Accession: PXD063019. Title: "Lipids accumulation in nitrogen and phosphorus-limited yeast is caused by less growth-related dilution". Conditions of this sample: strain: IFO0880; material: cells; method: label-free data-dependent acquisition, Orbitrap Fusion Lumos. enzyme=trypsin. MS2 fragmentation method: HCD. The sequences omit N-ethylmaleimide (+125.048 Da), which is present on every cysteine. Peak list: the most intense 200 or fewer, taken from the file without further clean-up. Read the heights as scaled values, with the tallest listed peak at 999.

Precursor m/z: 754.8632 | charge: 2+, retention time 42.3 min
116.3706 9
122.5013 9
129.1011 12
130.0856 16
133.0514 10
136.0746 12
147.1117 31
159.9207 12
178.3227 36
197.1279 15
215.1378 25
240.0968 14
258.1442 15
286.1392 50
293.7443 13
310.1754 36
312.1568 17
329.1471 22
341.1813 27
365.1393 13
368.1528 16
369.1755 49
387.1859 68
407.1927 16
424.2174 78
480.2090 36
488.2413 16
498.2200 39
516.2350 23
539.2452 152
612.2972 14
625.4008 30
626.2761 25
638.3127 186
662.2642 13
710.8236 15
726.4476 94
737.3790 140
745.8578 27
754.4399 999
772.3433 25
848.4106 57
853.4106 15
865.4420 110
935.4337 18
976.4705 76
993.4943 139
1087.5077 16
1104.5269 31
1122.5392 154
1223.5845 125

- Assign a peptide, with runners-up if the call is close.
  GDLTEQQVVDNYK
Conf.: high

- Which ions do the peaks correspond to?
  638.3127 is y_5+, 1122.5392 is y_9+, 539.2452 is y_4+, 737.3790 is y_6+, 993.4943 is y_8+, 1223.5845 is y_10+, 865.4420 is y_7+, 424.2174 is y_3+, 976.4705 is y_8-NH3+, 387.1859 is b_4+, 848.4106 is y_7-NH3+, 286.1392 is b_3+, 369.1755 is b_4-H2O+, 498.2200 is b_5-H2O+, 310.1754 is y_2+, 1104.5269 is y_9-H2O+, 147.1117 is y_1+, 745.8578 is parent-H2O++, 215.1378 is internal LT, 626.2761 is b_6-H2O+, 772.3433 is b_7+, 329.1471 is internal VDN, 488.2413 is y_8-H2O++, 130.0856 is y_1-NH3+, 407.1927 is y_3-NH3+, 197.1279 is internal LT-H2O, 853.4106 is b_8-H2O+, 258.1442 is a_3+, 612.2972 is y_10++, 136.0746 is immonium Y, 129.1011 is y_1-H2O+

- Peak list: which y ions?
  y1, y2, y3, y4, y5, y6, y7, y8, y9 and y10.

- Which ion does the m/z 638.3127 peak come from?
  m/z 638.3127 represents y_5+, namely the last 5 residues (VDNYK), charge 1+.